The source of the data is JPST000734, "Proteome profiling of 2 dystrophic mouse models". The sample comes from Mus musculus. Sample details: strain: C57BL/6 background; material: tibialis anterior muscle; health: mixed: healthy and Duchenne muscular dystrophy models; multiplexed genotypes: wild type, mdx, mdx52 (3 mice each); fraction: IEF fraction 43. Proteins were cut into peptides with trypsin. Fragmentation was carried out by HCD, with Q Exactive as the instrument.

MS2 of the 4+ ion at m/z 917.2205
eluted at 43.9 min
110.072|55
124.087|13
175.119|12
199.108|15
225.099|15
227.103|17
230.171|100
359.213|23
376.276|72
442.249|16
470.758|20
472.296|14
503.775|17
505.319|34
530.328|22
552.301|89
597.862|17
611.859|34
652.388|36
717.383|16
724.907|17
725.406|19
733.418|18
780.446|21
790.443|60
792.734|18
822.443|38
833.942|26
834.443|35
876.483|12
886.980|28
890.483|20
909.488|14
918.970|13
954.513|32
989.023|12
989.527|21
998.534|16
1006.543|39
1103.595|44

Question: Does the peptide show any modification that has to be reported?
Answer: Yes, this peptide has a TMT 6/10/11-plex tag on the N-terminus, a TMT 6/10/11-plex tag on K5, dioxidation on W9 and a TMT 6/10/11-plex tag on K24.

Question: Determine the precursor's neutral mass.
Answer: Result 3664.853 Da; calc: (m/z − 1.00728) × 4.

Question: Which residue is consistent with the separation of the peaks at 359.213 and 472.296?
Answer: Difference 113.083, in line with leucine or isoleucine (L/I) (residue mass 113.084).

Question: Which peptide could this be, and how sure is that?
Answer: [TMT6plex]-EITEK[TMT6plex]YPEW[Dioxidation]LQSHQDSTPPEQFEK[TMT6plex] (prob. 0.90)

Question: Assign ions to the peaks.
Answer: tag ion (230.17), y7(2+) (552.30), y1 (376.28), immonium H (110.07), y7 (1103.60), y6 (1006.54), y3 (652.39), b9(2+) M+1 (834.44), y2 (505.32), b6(2+) (611.86), b11(2+) (954.51), b9(2+) (833.94), b1 (359.21), b5(2+) (530.33), y4 (780.45), b12-H2O(2+) M+1 (989.53), b10(2+) (890.48), b8(2+) M+1 (725.41), internal PE (227.10), y6(2+) (503.78), b8(2+) (724.91), internal SH (225.10), internal TP (199.11), b2 (472.30), y5 (909.49), b12-H2O(2+) (989.02)